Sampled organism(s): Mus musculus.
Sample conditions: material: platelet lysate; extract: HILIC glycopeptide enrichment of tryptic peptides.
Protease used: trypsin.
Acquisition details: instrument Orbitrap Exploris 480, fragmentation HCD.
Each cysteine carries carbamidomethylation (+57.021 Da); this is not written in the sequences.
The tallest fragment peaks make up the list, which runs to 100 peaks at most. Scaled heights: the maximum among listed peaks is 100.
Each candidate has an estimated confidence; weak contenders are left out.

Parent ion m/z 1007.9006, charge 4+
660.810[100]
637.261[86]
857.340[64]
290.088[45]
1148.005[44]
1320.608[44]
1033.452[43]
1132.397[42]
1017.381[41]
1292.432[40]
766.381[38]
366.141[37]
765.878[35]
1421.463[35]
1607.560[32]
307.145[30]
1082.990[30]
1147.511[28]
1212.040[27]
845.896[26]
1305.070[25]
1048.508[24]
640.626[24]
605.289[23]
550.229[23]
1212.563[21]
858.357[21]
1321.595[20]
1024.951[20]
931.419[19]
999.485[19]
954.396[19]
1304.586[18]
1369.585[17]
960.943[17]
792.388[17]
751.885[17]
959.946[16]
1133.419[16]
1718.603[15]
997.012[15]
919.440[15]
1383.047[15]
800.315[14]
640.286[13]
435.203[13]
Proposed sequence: KRNNCFVESGQPICGNGM[+15.9949]VEQGEECDCGYSDQCK
Posterior probability: 0.90
Modified residues: oxidation on M18
Calculated monoisotopic mass: 4027.5958 Da
Precursor mass error: -5.6 ppm
Bond coverage: 21 of 33
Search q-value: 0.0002
Protein: Disintegrin and metalloproteinase domain-containing protein 10 (Adam10, O35598)
Peak assignments:
y2 307.145
y3 435.203
y4 550.229
y5 637.261
y6 800.315
y7 857.340
y8 1017.381
y9 1132.397
y10 1292.432
y11 1421.463
y13 1607.560
b7 919.440
b8 1048.508
b11 1320.608
b11^2 660.810
b13^2 765.878
b14^2 845.896
b16^2 931.419
b17^2 959.946
b17^3 640.286
b18^2 1033.452
b19^2 1082.990
b20^2 1147.511
b23^2 1304.586
y14-17 1718.603
b18-17^2 1024.951
b17^3+i 640.626
b13^2+i 766.381
b20^2+i 1148.005